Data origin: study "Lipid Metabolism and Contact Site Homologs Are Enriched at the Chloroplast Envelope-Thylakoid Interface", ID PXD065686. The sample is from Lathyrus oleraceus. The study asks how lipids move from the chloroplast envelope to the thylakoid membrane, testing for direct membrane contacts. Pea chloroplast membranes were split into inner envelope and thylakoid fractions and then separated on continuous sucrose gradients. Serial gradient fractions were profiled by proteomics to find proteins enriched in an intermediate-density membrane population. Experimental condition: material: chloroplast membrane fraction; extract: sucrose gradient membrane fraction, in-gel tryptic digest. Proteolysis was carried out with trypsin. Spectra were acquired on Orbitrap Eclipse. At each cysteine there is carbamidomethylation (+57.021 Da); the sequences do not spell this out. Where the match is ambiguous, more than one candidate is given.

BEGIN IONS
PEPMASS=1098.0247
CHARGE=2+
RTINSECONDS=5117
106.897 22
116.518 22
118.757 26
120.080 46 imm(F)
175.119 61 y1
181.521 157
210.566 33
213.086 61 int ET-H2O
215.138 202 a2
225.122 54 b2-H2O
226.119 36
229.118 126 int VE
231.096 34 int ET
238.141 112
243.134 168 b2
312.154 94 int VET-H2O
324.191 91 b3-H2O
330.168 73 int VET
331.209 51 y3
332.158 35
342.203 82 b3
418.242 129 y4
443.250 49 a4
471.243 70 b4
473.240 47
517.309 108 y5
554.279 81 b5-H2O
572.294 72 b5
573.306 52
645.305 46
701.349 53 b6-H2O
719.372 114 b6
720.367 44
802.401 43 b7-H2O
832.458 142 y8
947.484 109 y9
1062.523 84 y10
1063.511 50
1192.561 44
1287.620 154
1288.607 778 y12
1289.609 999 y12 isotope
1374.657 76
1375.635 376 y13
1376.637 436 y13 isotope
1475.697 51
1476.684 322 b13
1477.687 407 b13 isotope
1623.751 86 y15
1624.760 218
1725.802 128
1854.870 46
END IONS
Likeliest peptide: EIVETFTSPEDDLSN(+0.98)VSGVR
Posterior probability: 0.95
Other possibilities: n/a
Modified residues: deamidation on N15 | Formula: C93H147N23O38 | Calculated mass: 2194.0277 Da | Matched intensity: 80% | Precursor neutral mass: 2194.035 Da | Stretches of unproven order: E1-I2, P9-E10, S14-N15, G18-V19